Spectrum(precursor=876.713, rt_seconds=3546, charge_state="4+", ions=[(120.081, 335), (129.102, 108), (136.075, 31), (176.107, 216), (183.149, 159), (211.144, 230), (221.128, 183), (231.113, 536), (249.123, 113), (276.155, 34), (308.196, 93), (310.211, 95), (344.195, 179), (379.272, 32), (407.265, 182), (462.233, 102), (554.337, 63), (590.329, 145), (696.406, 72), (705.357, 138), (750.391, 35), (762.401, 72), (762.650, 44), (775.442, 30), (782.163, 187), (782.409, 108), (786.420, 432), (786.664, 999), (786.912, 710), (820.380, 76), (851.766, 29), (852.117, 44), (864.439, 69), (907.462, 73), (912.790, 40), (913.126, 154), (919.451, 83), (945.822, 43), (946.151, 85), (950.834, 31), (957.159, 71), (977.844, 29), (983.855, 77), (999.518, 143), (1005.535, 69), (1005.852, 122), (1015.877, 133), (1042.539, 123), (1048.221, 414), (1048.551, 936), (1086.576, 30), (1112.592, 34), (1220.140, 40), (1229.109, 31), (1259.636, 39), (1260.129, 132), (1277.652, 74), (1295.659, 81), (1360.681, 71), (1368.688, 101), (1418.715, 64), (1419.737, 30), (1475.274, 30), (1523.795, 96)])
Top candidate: FTLPPLVFAAYQLAFRYKENSKVDDKWEK (confidence 0.90)
Calculated monoisotopic mass: 3502.8289 Da
Intensity explained: 46%
From protein: Vacuolar protein sorting-associated protein 35 (VPS35, Q96QK1)
Peak assignments: 276.155 [y2] | 462.233 [y3] | 590.329 [y4] | 705.357 [y5] | 820.380 [y6] | 919.451 [y7] | 1259.636 [y20(2+)] | 1368.688 [y22(2+)] | 912.790 [y22(3+)] | 945.822 [y23(3+)] | 1015.877 [y25(3+)] | 1048.221 [y26(3+)] | 249.123 [b2] | 129.102 [y1-H2O] | 231.113 [b2-H2O] | 344.195 [b3-H2O] | 1220.140 [b21-H2O(2+)] | 221.128 [a2] | 308.196 [internal-LPP] | 310.211 [internal-PLV] | 407.265 [internal-PPLV] | 554.337 [internal-PPLVF] | 120.081 [imm F] | 136.075 [imm Y] | 946.151 [y23(3+) isotope] | 1048.551 [y26(3+) isotope]

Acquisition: Taxon: Homo sapiens. Protease used: trypsin. Acquired with HCD fragmentation.